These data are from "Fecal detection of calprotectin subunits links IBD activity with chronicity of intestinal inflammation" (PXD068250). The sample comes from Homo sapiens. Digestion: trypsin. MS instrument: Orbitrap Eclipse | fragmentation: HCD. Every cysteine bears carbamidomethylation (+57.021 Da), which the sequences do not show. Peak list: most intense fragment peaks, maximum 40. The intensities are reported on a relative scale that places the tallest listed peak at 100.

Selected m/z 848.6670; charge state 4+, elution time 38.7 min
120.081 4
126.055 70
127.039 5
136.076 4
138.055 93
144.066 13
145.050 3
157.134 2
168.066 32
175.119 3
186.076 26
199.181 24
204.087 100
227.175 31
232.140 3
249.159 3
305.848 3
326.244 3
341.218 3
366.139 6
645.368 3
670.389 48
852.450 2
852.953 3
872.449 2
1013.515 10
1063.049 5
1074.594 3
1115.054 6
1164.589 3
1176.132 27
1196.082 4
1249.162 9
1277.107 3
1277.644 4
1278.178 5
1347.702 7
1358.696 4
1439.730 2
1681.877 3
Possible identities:
#1 IIVPLNNREN[Glycan:HexNAc3Hex3Fuc1]ISDPTSPLR selected as M+2 (90%)
Intensity explained: 73%
Backbone bonds with an ion: 5 of 18
Protein's organism: Homo sapiens
Measured neutral mass: 3390.639 Da (M+2 peak)
Stretches of unproven order: P4-I11, S12-D13, P14-L18
Matched peaks:
204.087 HexNAc oxonium
138.055 HexNAc fragment oxonium
670.389 y6
168.066 HexNAc-2H2O oxonium
227.175 b2
1176.132 Y1^2+
186.076 HexNAc-H2O oxonium
199.181 a2
144.066 HexNAc fragment oxonium
1249.162 Y1+Fuc^2+
366.139 HexHexNAc oxonium
1358.696 Y3^2+
175.119 y1
1074.594 Y0^2+
326.244 b3
1439.730 Y4^2+
872.449 y8